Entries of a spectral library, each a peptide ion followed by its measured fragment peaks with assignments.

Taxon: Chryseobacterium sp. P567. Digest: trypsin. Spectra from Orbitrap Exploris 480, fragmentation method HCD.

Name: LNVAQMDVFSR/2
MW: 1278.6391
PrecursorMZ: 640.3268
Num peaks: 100
110.0710 9
112.0868 2 imm(R-NH3)
119.0490 2
120.0806 10 imm(F)
136.0755 26
141.1021 5
143.1176 4 internal VA-CO
155.1179 2
158.0923 3 y(1)-NH3
166.0611 1
169.0971 3
171.1128 4 internal VA
175.1188 16 y(1)
183.0764 2
183.1127 20
186.1236 13 internal NV-CO
194.0814 2
200.1027 8 internal AQ
200.1392 12 a(2)
202.0776 13
207.1242 2
211.1076 21 b(2)-NH3
214.0979 3
214.1184 8 internal NV
228.1341 100 b(2)
230.1701 9
235.1192 7
245.1241 6 y(2)-NH3
247.0742 2 internal MD
248.1811 1
251.1025 1
256.1655 2
260.1059 2 internal QM
262.1509 6 y(2)
282.1812 12
285.1554 4 internal NVA
299.1712 5 internal VAQ
299.2073 2 a(3)
301.2079 2
308.1967 3
309.1933 2 b(3)-H2O
310.1758 3 b(3)-NH3
327.2026 15 b(3)
343.2540 4
346.1433 4 internal MDV
353.2185 5
357.1215 1
358.1070 2
375.1331 4 internal QMD
376.2756 11
381.2134 3 b(4)-NH3
392.1928 6 y(3)-NH3
398.2406 2 b(4)
409.2194 10 y(3)
429.1802 2
432.7047 4 y(7)-H2O++
446.1709 4 internal AQMD
456.3380 7
457.1749 2
464.2728 2
474.2021 2 internal QMDV
475.3430 4
491.2597 2 y(4)-NH3
508.2874 40 y(4)
545.2360 3
547.3073 1
553.3907 2
565.3184 3
574.4125 2
602.3344 6
606.2859 2 y(5)-NH3
612.3556 6
612.4276 4
613.2724 1
623.3142 17 y(5)
666.3655 2
694.3606 7
701.4026 5
704.4144 2
754.3543 33 y(6)
778.4501 1
779.4519 2
793.4272 3
801.4673 1
814.4891 3
815.4868 3
847.3772 2
864.3998 8 y(7)-H2O
865.3862 12 y(7)-NH3
882.4119 39 y(7)
918.4103 3
935.4349 2 y(8)-H2O
936.4247 3 y(8)-NH3
953.4494 79 y(8)
1005.4526 2
1052.5179 31 y(9)
1055.5242 9
1062.5012 3
1166.5599 7 y(10)
1177.5303 7
Probability correct: 0.99

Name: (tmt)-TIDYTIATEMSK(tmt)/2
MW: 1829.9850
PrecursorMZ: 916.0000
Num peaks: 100
110.0709 4
136.0758 2 imm(Y)
155.1262 2
173.1494 13
175.1561 7
186.1527 4
188.1593 3
202.0776 26
227.1391 3
230.1700 82 whole tag
248.1803 3
255.1337 5
287.1917 6
303.2229 12 a(1)
313.2074 2
324.1555 6
331.2178 44 b(1)
342.1657 9
376.2757 29 y(1)
400.2761 2
409.2430 2
416.3076 10 a(2)
426.2921 3 b(2)-H2O
437.2399 5
444.3020 22 b(2)
455.2498 4
463.3077 26 y(2)
475.2197 3
487.3435 3
490.3185 9
515.3025 2
554.3192 3
558.3270 2
559.3285 100 b(3)
594.3477 24 y(3)
602.3350 2
603.4012 7
668.3124 2
694.3984 5 a(4)
705.3787 2 y(4)-H2O
716.3631 4
722.3921 25 b(4)
723.3928 27 y(4)
734.4409 3
779.4122 8
795.4437 7 a(5)
805.4299 7 b(5)-H2O
815.4309 3
817.4745 3
823.4381 37 b(5)
824.4390 46 y(5)
839.4416 2
863.4835 2
877.4634 2 y(6)-H2O
885.4815 2
892.4939 3
893.5033 4
893.9894 3
894.4864 17
895.4742 34 y(6)
898.4882 2
907.0002 4 parent-H2O++
907.4943 26 parent-NH3++
908.5287 5 a(6)
918.5129 7 b(6)-H2O
936.5231 16 b(6)
937.5252 17 b(6) 13C
1007.5588 15 b(7)
1008.5605 29 y(7)
1065.5820 3
1090.5984 3 b(8)-H2O
1091.5980 5 y(8)-H2O
1108.6075 6 b(8)
1109.6079 21 y(8)
1118.5533 2
1219.6385 3 b(9)-H2O
1220.6479 5
1237.6519 7 b(9)
1238.6547 11
1255.6527 3 y(9)-NH3
1272.6702 20 y(9)
1273.6727 29 y(9) 13C
1368.6855 3 b(10)
1369.6931 9 y(10)-H2O
1387.6943 7 y(10)
1388.6992 15
1456.7355 4
1474.7356 3
1500.7762 3 y(11)
1501.7854 11
1601.8199 2
1602.8356 8
1631.8453 2
1632.8467 2
1641.8440 2
1657.8531 5
1658.8650 6
1659.8568 8
1674.8678 8
1675.8695 31
Probability correct: 0.99

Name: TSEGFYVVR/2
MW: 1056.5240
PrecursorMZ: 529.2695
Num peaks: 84
112.0868 1 imm(R-NH3)
115.0864 2
116.0704 22
117.0657 2
120.0806 21 imm(F)
125.0708 2
136.0756 29 imm(Y)
142.0975 2
143.0814 19
144.0654 2
145.0607 5
153.0658 2
154.0499 3
157.1083 1 y(1)-H2O
158.0923 4 y(1)-NH3
161.0920 59 a(2)
169.0607 2 internal EG-H2O
171.0763 28 b(2)-H2O
171.1490 3 internal VV-CO
175.1189 34 y(1)
177.1021 4 internal GF-CO
187.0712 4 internal EG
189.0869 38 b(2)
199.0713 7 internal SE-H2O
199.1440 3 internal VV
202.0777 6
205.0969 2 internal GF
217.0818 10 internal SE
228.0979 4
230.1701 3
235.1440 5 internal YV-CO
238.0825 2
256.0927 5 internal SEG-H2O
257.1608 12 y(2)-NH3
263.1388 5 internal YV
268.6630 1 y(4)++
274.1033 6 internal SEG
274.1873 15 y(2)
282.1085 1
283.1440 3 internal FY-CO
288.1345 2
291.1331 1
300.1188 8 b(3)-H2O
311.1388 4 internal FY
316.1295 2 internal EGF-H2O
323.1387 2
334.1397 7 internal EGF
345.1978 1
356.2291 5 y(3)-NH3
357.1380 1 b(4)-H2O
359.2129 2
368.1605 14 internal GFY
373.2558 21 y(3)
393.1770 2
403.1619 2
410.2082 1 internal FYV
421.1718 1 internal SEGF
423.2602 1
430.2866 2
439.2346 2
451.1973 4
458.2794 7
458.7978 3
467.2289 5 internal GFYV
469.2078 2
472.7946 6
479.1922 4
497.2043 3 internal EGFY
501.3237 2
515.3403 2
519.2924 3 y(4)-NH3
536.3188 43 y(4)
566.2238 1
568.2758 2
578.2611 1
596.2713 2
683.3871 21 y(5)
723.3826 2 y(6)-NH3
740.4083 100 y(6)
851.4398 13 y(7)-H2O
869.4500 65 y(7)
938.4719 6 y(8)-H2O
956.4824 23 y(8)
966.4693 2
Probability correct: 0.99

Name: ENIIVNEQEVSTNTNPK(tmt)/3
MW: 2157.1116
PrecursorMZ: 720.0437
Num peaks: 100
110.0710 6
120.0805 4
136.0753 5
171.0765 2
173.1281 6
175.1189 16
176.1597 2
181.0606 3
198.0875 6
199.0708 4
201.1228 3
202.0776 36
213.0870 2
214.1184 3 internal VN
216.0979 18 a(2)
226.0822 19 b(2)-H2O
227.0655 3 b(2)-NH3
230.1702 46 whole tag
237.1679 11 y(2)++
240.0972 4 internal EQ-H2O
244.0927 52 b(2)
248.1801 6
258.1082 8 internal EQ
277.1627 7
285.1190 2
294.1442 3
311.1715 11
329.1819 3 a(3)
339.1665 13 b(3)-H2O
343.1598 4 internal VNE
349.2439 7
356.1557 2
357.1769 28 b(3)
369.1399 4
372.1527 6 internal NEQ
373.1825 4
376.2759 28 y(1)
377.2375 11
390.2083 3
424.2542 3
447.3119 4
448.2755 15
452.2517 6
456.2443 6 internal IVNE
470.2609 7 b(4)
471.2170 3 internal VNEQ
472.3232 3
473.3283 100 y(2)
484.1686 2
490.2773 3
496.2976 3
501.1938 9 internal NEQE
555.2417 2
561.3581 8
569.3220 2
570.3398 3 y(3)-NH3
583.2338 4
587.3713 17 y(3)
600.2625 6
622.3575 3
647.3921 4
663.3387 3
679.3606 2
680.3613 3
688.4223 11 y(4)
689.4167 3
705.3927 6
711.3931 13
776.4470 3
785.4332 3 y(5)-NH3
802.4647 9 y(5)
812.4113 3 b(7)
863.4777 4
864.4855 5
878.4321 11
886.4811 3 y(6)-NH3
903.5029 5 y(6)
920.4291 3
932.4950 3
950.5088 5
951.5171 7
954.5153 3
955.5034 3
972.5229 3 y(7)-H2O
973.5176 6 y(7)-NH3
990.5411 9 y(7)
991.5246 9
992.5194 9
1050.5801 4
1062.5507 7
1063.5558 15
1072.5797 4 y(8)-NH3
1209.6208 3
1210.6288 11
1239.5023 3
1264.6389 3
1265.6615 5
1280.6615 4
1281.6653 22
1282.6660 36
Probability correct: 0.99